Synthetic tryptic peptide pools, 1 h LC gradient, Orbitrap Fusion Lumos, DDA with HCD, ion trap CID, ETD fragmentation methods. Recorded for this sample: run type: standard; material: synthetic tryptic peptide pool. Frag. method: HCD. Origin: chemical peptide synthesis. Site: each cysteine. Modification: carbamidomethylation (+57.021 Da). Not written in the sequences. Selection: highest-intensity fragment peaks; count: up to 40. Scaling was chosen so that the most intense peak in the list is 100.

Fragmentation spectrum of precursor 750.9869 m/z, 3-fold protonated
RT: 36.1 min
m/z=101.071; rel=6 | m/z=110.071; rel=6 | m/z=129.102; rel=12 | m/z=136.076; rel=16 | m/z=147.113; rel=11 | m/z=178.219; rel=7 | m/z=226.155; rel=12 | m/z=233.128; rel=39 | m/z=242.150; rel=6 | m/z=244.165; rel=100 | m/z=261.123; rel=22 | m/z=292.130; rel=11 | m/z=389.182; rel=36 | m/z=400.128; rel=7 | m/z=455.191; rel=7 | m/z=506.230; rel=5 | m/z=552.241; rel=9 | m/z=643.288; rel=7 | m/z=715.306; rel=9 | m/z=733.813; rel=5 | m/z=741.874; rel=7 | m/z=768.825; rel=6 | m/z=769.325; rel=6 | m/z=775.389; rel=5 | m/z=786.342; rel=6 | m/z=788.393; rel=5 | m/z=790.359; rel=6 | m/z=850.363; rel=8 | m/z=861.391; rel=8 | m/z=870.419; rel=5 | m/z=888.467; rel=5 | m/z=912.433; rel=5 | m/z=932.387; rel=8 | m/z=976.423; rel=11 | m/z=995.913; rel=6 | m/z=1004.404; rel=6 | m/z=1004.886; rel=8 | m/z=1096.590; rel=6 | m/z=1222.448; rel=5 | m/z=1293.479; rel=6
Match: PYQYYATDCLDAFHM(+15.99)DPK, 99%
Mods: oxidation on M15
Intensity explained: 83%
Bond coverage: 12 of 17
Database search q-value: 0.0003
Precursor neutral mass: 2249.939 Da
Specificity: one end was not made by the enzyme
Ions assigned: imm. Q = 101.071 | imm. H = 110.071 | y1-H2O = 129.102 | imm. Y = 136.076 | y1 = 147.113 | y2-H2O = 226.155 | a2 = 233.128 | y2 = 244.165 | b2 = 261.123 | internal-YQ = 292.130 | b3 = 389.182 | internal-HM(+15.99)D = 400.128 | internal-YQY = 455.191 | y4 = 506.230 | b4 = 552.241 | y5 = 643.288 | b5 = 715.306 | y13²⁺ = 768.825 | b6-NH3 = 769.325 | b6 = 786.342 | y6 = 790.359 | y14²⁺ = 850.363 | y7 = 861.391 | y8-CH4SO = 912.433 | y8 = 976.423 | y16²⁺ = 995.913 | b16²⁺ = 1004.404